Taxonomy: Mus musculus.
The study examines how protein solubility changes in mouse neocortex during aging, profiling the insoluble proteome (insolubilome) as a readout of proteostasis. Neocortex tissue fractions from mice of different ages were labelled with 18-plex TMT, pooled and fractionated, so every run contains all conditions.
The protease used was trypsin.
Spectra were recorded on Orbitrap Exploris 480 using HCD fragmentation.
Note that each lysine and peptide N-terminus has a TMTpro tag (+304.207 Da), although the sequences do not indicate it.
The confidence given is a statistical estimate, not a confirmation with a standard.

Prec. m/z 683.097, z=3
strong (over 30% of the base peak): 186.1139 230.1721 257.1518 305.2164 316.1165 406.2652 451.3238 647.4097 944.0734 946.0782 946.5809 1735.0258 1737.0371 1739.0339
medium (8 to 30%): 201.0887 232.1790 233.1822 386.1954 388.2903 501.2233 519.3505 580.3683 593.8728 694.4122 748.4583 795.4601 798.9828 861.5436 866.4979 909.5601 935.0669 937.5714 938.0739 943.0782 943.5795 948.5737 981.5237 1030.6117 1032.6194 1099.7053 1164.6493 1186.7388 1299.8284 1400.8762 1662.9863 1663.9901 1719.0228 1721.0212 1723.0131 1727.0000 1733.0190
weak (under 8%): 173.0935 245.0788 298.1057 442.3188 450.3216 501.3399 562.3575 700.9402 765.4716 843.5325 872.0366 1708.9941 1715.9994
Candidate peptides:
1. TLQTLSSEKK | very high
PTMs: only the fixed ones
Formula: C72[13C]21H162N16[15N]6O27
Backbone bonds with an ion: 8 of 9
Protein: Serine/threonine-protein kinase DCLK1 (Dclk1, Q9JLM8)
Position in protein: 46-55
Peak identities:
305.22  tag ion
406.27  b1
442.32  y2 2+
451.32  y1
501.34  b2-H2O
519.35  b2
593.87  y5 2+
647.41  b3
700.94  y7 2+
748.46  b4
798.98  b9 2+
843.53  b5-H2O
861.54  b5
948.57  b6
1099.71  y4
1164.65  b8
1186.74  y5
1299.83  y6
1400.88  y7